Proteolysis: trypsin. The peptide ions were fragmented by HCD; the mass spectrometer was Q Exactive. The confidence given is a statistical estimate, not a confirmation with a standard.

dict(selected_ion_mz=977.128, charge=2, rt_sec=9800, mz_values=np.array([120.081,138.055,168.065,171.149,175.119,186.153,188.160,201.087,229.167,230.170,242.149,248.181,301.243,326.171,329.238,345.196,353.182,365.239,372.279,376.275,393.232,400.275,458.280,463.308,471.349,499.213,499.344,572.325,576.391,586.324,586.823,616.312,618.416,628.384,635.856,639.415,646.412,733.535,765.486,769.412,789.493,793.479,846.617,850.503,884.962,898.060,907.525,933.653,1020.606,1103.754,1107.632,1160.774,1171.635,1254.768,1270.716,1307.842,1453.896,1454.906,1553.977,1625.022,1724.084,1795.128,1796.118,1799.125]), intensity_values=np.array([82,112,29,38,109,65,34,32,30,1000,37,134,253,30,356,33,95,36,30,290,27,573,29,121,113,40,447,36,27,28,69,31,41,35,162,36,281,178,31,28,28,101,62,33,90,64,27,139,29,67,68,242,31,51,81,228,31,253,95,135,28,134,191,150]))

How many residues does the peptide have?
Number of residues: 12.

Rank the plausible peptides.
[TMT6plex]-VAVFFGGLSIK[TMT6plex]K[TMT6plex]
Estimated confidence: 0.99
Could also be: none in contention

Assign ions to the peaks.
  376.28 y1
  733.54 y2
  846.62 y3
  933.65 y4
  1103.75 y6
  1160.77 y7
  1307.84 y8
  1454.91 y9
  1553.98 y10
  1625.02 y11
  329.24 b1
  400.28 b2
  499.34 b3
  646.41 b4
  793.48 b5
  850.50 b6
  907.53 b7
  1020.61 b8
  1107.63 b9
  789.49 b11^2+
  301.24 a1
  372.28 a2
  471.35 a3
  618.42 a4
  765.49 a5
  120.08 imm. F
  230.17 intact tag

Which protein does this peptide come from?
Spliceosome RNA helicase DDX39B (DDX39B, Q13838), residues 145 to 156.

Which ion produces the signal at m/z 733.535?
It is y2 at m/z 733.535: the last 2 residues (KK), charge 1+.

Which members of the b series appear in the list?
b1, b2, b3, b4, b5, b6, b7, b8, b9 and b11.

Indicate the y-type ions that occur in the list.
y1, y2, y3, y4, y6, y7, y8, y9, y10 and y11.